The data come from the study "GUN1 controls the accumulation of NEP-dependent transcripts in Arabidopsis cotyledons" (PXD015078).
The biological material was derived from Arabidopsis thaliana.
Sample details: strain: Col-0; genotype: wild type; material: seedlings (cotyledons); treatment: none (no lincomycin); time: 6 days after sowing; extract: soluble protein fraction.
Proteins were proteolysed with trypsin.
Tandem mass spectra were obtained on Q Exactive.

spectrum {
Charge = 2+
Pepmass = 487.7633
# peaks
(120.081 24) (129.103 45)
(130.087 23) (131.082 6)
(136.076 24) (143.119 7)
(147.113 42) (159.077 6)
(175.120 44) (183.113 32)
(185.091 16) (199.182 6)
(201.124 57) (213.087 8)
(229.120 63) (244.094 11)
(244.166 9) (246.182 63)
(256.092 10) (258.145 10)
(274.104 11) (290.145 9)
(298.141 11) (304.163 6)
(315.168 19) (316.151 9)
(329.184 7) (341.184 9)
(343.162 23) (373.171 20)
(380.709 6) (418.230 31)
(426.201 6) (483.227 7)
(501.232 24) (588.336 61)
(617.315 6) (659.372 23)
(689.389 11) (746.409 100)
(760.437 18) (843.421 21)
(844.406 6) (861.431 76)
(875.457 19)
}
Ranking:
1. IDSAVAGDVK (0.99)
Error: +4.1 ppm
Bonds covered: 7 of 9
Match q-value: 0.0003
Marked peaks: 147.11 y1+ | 246.18 y2+ | 418.23 y4+ | 588.34 y6+ | 659.37 y7+ | 746.41 y8+ | 861.43 y9+ | 229.12 b2+ | 316.15 b3+ | 129.10 y1-H2O+ | 130.09 y1-NH3+ | 843.42 y9-H2O+ | 844.41 y9-NH3+ | 298.14 b3-H2O+ | 201.12 a2+ | 131.08 int SA-CO | 159.08 int SA | 244.09 int AGD | 256.09 int DSA-H2O | 258.15 int SAV | 274.10 int DSA | 329.18 int SAVA | 343.16 int VAGD | 373.17 int DSAV